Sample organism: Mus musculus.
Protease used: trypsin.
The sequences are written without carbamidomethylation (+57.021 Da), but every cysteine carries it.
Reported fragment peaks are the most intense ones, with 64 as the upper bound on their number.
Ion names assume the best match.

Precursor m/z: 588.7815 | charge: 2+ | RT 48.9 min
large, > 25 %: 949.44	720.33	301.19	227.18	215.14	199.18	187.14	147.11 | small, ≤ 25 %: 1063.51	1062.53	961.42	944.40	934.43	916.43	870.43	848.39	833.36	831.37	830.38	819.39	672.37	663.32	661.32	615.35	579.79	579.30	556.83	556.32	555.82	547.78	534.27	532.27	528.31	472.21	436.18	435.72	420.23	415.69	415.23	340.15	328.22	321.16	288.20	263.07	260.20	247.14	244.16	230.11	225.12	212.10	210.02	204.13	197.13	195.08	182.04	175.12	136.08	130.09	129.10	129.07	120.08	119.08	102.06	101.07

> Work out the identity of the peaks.
y1 147.11 | y2 204.13 | y3 301.19 | y4 415.23 | y5 528.31 | y6 615.35 | y7 672.37 | y9 934.43 | y1-H2O 129.10 | y1-NH3 130.09 | y9-CH4SO 870.43 | y9-H2O 916.43 | b2-H2O 225.12 | b3-H2O 340.15 | a1 102.06 | a2 215.14

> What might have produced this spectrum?
EIDM(ox)GSLNPGK (0.99)

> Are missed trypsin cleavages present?
Zero.

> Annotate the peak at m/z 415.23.
The peak at m/z 415.23 is assigned to y4, which represents the last 4 residues (NPGK), charge 1+.

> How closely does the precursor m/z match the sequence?
Compared with the calculated m/z (588.7819), the error amounts to -0.7 ppm.